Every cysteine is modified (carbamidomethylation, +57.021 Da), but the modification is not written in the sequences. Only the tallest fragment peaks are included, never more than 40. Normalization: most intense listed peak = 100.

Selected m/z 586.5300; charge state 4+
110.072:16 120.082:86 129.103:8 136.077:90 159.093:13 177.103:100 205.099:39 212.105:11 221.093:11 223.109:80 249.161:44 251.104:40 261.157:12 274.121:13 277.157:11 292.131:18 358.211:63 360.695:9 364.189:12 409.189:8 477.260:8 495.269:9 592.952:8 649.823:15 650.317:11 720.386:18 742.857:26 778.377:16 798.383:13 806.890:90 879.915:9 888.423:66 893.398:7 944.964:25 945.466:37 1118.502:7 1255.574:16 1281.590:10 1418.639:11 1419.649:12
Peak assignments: 261.157 = y2 +NK | 358.211 = y3 +P | 495.269 = y4 +H | 720.386 = y6 +PQ | 360.695 = y6²⁺ | 649.823 = y11²⁺ | 742.857 = y12²⁺ +W | 778.377 = y13²⁺ +A | 806.890 = y14²⁺ +G | 888.423 = y15²⁺ +Y | 944.964 = y16²⁺ +L | 205.099 = b2 +GF | 292.131 = b3 +S | 129.103 = y1-H2O | 477.260 = y4-H2O | 798.383 = y14-NH3²⁺ | 879.915 = y15-NH3²⁺ | 274.121 = b3-H2O | 177.103 = a2 | 212.105 = PN internal | 221.093 = YG internal | 223.109 = SY-CO internal | 249.161 = YL-CO internal | 251.104 = SY internal | 277.157 = YL internal | 364.189 = SYL internal | 110.072 = Imm-H | 120.082 = Imm-F | 136.077 = Imm-Y | 159.093 = Imm-W | 945.466 = y16²⁺ isotope
Match: GFSYLYGAWGRDYSPQHPNK
Posterior probability: 90%
Calculated monoisotopic mass: 2342.0869 Da
Error: +1.7 ppm
Explained intensity: 92%
Protein: Olfactomedin-4 (OLFM4, Q6UX06)
Residues: 266-285
Taxon: Homo sapiens

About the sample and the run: Biological source: Homo sapiens. Digested with trypsin. Note that fragmentation was by HCD.